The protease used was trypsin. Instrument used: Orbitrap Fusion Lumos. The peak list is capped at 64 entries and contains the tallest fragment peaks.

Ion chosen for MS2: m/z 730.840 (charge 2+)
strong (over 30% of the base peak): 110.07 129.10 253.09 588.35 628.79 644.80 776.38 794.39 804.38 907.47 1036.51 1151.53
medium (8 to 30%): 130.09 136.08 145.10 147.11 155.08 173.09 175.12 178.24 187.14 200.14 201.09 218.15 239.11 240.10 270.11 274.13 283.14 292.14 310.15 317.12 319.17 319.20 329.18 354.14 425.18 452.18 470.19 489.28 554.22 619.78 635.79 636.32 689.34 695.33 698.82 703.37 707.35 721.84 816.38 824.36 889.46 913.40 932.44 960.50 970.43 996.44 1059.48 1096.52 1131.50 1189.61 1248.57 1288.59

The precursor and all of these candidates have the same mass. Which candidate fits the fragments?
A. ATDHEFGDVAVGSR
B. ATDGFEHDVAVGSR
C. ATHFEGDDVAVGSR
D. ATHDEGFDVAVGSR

ATHDEGFDVAVGSR, candidate D. Match counts for b and y ions: 13 for A, 9 for B, 11 for C and 15 for D.

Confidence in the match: 99%
Annotated peaks:
  110.07 H immonium
  145.10 a2+
  155.08 b2-H2O+
  173.09 b2+
  175.12 y1+
  239.11 int. TH
  253.09 int. HD
  292.14 b3-H2O+
  310.15 b3+
  319.17 y3+
  354.14 int. THD
  425.18 b4+
  489.28 y5+
  554.22 b5+
  588.35 y6+
  635.79 y12-H2O++
  644.80 y12++
  695.33 y13++
  703.37 y7+
  721.84 precursor-H2O++
  889.46 y9-H2O+
  907.47 y9+
  1036.51 y10+
  1151.53 y11+
  1288.59 y12+